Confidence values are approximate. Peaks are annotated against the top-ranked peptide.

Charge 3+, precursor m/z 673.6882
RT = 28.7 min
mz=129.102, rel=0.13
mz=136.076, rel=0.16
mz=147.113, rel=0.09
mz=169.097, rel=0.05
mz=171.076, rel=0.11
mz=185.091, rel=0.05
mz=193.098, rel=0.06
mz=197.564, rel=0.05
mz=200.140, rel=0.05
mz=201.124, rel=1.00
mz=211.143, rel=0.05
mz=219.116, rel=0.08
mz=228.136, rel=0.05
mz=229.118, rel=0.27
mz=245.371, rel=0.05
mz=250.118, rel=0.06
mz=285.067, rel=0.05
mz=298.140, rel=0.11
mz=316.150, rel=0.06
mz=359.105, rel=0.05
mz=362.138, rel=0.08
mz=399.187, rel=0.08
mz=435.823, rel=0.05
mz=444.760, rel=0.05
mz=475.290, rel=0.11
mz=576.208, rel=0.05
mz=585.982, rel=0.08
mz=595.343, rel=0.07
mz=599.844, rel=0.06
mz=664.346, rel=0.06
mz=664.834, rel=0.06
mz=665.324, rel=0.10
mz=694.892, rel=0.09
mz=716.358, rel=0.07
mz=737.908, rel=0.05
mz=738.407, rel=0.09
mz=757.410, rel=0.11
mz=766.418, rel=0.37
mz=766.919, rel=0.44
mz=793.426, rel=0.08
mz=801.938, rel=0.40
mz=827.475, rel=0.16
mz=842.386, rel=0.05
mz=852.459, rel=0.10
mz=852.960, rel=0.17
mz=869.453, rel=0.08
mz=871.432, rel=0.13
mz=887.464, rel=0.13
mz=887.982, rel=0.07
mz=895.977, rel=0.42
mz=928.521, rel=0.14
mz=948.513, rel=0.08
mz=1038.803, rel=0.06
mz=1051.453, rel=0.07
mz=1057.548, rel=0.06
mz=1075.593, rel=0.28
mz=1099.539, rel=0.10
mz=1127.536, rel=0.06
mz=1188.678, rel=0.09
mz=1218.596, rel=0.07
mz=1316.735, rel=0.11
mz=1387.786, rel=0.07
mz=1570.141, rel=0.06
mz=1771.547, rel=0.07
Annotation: 147.11 -> y1, 475.29 -> y4, 827.48 -> y7, 928.52 -> y8, 1075.59 -> y9, 1188.68 -> y10, 1316.74 -> y11, 1387.79 -> y12, 737.91 -> y13^2, 766.42 -> y14^2, 801.94 -> y15^2, 852.46 -> y16^2, 895.98 -> y17^2, 229.12 -> b2, 316.15 -> b3, 129.10 -> y1-H2O, 757.41 -> y14-H2O^2, 793.43 -> y15-NH3^2, 887.46 -> y17-NH3^2, 298.14 -> b3-H2O, 399.19 -> b4-H2O, 201.12 -> a2, 200.14 -> internal-QV-CO, 228.14 -> internal-QV, 738.41 -> y13^2+i, 766.92 -> y14^2+i, 852.96 -> y16^2+i
Proposed sequence: DLSTAGSAQLFTSHKTQVK
Reliability: confident, 99%
Could also be: none close
Formula: C87H143N25O30
Theoretical neutral mass: 2018.0433 Da
Matched intensity: 67%
Bond coverage: 13 of 18
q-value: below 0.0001
Observed mass: 2018.043 Da
Order not shown by the fragments: D1-L2, S13-K15, T16-V18

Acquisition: Material from Prevotella intermedia ATCC 25611 = DSM 20706 was analysed. Conditions of this sample: strain: ATCC 25611. The digestion used trypsin. Instrument = Orbitrap Fusion Lumos.